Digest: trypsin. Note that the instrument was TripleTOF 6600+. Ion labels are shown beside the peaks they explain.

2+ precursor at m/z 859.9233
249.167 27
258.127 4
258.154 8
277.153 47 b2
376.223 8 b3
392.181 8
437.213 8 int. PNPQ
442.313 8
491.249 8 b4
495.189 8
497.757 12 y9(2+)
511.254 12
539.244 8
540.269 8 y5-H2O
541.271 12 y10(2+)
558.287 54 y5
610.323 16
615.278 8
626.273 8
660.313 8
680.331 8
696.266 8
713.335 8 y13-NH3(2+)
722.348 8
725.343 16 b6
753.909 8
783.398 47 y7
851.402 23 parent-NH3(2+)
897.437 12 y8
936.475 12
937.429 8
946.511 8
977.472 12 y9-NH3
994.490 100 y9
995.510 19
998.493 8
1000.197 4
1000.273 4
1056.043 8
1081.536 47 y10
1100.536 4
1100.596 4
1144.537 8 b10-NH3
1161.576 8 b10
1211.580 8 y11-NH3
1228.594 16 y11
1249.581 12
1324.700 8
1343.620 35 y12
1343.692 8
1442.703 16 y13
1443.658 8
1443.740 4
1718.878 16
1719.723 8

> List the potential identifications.
YLVDFSPNPQPGQEK
Probability: 99%
Other candidates: -

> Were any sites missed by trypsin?
No missed cleavages.

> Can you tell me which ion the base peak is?
m/z 994.490 = y9; the last 9 residues (PNPQPGQEK), charge 1+.